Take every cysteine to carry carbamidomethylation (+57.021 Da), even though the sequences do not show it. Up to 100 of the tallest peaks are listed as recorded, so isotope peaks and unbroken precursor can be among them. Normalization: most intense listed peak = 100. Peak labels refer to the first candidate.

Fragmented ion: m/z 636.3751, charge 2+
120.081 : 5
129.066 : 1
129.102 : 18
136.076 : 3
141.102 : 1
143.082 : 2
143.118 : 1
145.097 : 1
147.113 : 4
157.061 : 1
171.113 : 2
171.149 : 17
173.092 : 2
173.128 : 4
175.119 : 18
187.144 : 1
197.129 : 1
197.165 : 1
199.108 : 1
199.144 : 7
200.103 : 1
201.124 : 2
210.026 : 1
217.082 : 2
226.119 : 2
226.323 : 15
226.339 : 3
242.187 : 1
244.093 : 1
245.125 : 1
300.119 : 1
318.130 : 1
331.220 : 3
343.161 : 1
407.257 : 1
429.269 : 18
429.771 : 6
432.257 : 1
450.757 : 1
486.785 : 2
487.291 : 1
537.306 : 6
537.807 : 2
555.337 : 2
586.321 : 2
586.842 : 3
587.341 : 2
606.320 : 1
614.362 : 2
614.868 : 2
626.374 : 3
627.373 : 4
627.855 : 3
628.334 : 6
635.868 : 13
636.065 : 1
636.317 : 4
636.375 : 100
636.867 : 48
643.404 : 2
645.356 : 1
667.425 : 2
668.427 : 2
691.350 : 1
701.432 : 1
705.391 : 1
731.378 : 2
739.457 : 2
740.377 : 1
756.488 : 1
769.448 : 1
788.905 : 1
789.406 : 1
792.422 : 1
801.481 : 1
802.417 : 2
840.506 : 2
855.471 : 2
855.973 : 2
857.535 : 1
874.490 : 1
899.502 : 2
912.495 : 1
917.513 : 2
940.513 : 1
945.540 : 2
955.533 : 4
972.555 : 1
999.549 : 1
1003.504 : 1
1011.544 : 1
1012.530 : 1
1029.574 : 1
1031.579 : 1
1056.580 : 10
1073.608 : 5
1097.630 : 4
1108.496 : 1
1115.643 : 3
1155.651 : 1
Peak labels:
175.119  y1
331.220  y2
643.404  y5
756.488  y6
857.535  y7
429.269  y7^2
972.555  y8
486.785  y8^2
1073.608  y9
537.306  y9^2
586.842  y10^2
199.144  b2
1097.630  b10
555.337  y4-NH3
626.374  y5-NH3
739.457  y6-NH3
840.506  y7-NH3
955.533  y8-NH3
1056.580  y9-NH3
1155.651  y10-NH3
171.149  a2
627.373  prec-H2O^2
627.855  prec-NH3^2
636.375  prec^2
173.128  int VT-CO
200.103  int AQ
201.124  int VT
217.082  int TD
300.119  int TDT-H2O
318.130  int TDT
429.771  y7^2 iso1
487.291  y8^2 iso1
537.807  y9^2 iso1
587.341  y10^2 iso1
Candidates:
* VVTDTLAQIRR 0.99
Modifications: none
Precursor error: -0.1 ppm
Bond coverage: 8 of 10
Taxon: Rattus norvegicus
Neutral mass: 1270.736 Da
Order not shown by the fragments: A7-I9

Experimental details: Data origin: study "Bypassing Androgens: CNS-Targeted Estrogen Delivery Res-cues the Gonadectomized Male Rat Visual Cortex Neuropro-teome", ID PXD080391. The sample originates from Rattus norvegicus. The study asks how androgen deprivation by orchiectomy changes the visual cortex proteome of male Brown Norway rats. It also tests whether brain-targeted estradiol delivery from DHED prodrug eye drops reverses these changes. The discovery comparison is intact (naive) versus orchiectomized rats, n=5 each; a second set compares orchiectomized rats given DHED or vehicle eye drops for 21 days. Sample conditions: strain: Brown Norway; material: visual cortex; treatment: orchiectomy. Proteins were digested with trypsin. The experiment used Orbitrap Exploris 480 as its mass spectrometer.